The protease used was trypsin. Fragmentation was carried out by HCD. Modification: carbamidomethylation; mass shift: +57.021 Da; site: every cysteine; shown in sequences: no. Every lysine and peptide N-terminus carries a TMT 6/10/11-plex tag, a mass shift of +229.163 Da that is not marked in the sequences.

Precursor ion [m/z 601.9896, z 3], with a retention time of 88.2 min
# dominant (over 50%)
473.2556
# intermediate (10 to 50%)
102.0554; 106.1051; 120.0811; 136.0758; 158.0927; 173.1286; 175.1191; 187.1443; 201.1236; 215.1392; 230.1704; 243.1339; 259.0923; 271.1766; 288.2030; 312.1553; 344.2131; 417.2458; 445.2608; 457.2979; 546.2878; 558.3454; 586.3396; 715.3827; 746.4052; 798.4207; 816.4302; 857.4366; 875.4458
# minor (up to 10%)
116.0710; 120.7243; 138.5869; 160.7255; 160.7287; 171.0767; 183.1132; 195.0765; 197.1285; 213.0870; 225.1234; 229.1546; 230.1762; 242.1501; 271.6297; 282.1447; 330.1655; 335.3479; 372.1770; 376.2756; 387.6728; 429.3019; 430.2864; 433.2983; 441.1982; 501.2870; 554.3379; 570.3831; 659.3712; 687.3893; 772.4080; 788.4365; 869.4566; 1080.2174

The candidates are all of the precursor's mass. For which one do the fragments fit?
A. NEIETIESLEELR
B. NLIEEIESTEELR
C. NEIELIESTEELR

A. Per candidate, the matched b and y ions number 12 for A, 7 for B and 8 for C.

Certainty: 99%
Assignments:
  473.2556 b2
  715.3827 b4
  175.1191 y1
  230.1704 tag ion
  586.3396 b3
  288.2030 y2
  344.2131 b1
  445.2608 a2
  746.4052 y6
  243.1339 internal-EI
  102.0554 imm(E)
  158.0927 y1-NH3
  875.4458 y7
  271.1766 y2-NH3
  798.4207 b5-H2O
  201.1236 internal-SL
  187.1443 internal-TI-CO
  215.1392 internal-TI
  173.1286 internal-SL-CO
  417.2458 y3
  816.4302 b5
  558.3454 a3
  857.4366 y7-H2O
  546.2878 y4
  312.1553 internal-IES-H2O
  259.0923 internal-EE
  788.4365 a5
  197.1285 internal-TI-H2O
  687.3893 a4
  225.1234 internal-EI-H2O
  372.1770 internal-EIE
  330.1655 internal-IES
  659.3712 y5
  183.1132 internal-SL-H2O